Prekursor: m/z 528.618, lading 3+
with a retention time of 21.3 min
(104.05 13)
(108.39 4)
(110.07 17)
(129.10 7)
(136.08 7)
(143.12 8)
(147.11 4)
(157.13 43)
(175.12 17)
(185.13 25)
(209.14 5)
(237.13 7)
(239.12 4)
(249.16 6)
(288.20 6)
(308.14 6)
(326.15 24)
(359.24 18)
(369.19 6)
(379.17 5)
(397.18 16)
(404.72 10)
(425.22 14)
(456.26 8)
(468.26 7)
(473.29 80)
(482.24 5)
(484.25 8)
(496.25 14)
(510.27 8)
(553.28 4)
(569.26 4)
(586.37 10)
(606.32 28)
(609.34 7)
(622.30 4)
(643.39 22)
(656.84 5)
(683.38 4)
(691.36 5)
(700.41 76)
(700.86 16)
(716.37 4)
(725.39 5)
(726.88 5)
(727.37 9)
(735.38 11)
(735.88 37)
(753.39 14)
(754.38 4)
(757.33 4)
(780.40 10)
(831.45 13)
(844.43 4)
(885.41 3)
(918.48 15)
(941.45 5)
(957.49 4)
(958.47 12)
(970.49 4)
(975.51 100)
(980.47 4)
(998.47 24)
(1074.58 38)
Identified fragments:
mz,ion
104.05,imm M
110.07,imm H
157.13,a2
175.12,y1
185.13,b2
209.14,HV-CO internal
237.13,HV internal
239.12,TH internal
288.20,y2
308.14,STH-H2O internal
326.15,STH internal
359.24,y3
425.22,STHV internal
456.26,y4-NH3
473.29,y4
510.27,b5
586.37,y5
606.32,y12^2
609.34,b6
643.39,y6
656.84,y13^2
683.38,y7-NH3
691.36,y14-H2O^2
700.41,y7
725.39,a8
726.88,y15-H2O^2
727.37,y15-NH3^2
735.38,b8-H2O
735.88,y15^2
753.39,b8
831.45,y8
918.48,y9
941.45,b10
957.49,y10-H2O
958.47,y10-NH3
975.51,y10
980.47,b11-H2O
998.47,b11
1074.58,y11
Leading candidate: LASTHVGSMGGINALR
P(correct): 99%
Molecular formula: C66H114N22O21S
Calculated monoisotopic mass: 1582.8250 Da
Backbone bonds with an ion: 15 of 15
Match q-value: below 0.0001
Source protein: Molybdopterin molybdenumtransferase (moeA, Q726W6)
Protein positions: 438-453
Taxon: Nitratidesulfovibrio vulgaris
Observed mass: 1582.832 Da
Residues the ladder does not order: none

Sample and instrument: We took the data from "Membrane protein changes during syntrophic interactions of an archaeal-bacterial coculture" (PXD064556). Species listed for the study: Nitratidesulfovibrio vulgaris str. Hildenborough and Methanococcus maripaludis S2. Sample conditions: material: whole cells; medium: CCMA medium, anaerobic, 37 °C; time: stationary phase. Enzymatic digestion was performed using trypsin. Note that the data were acquired on Orbitrap Exploris 480 with HCD fragmentation.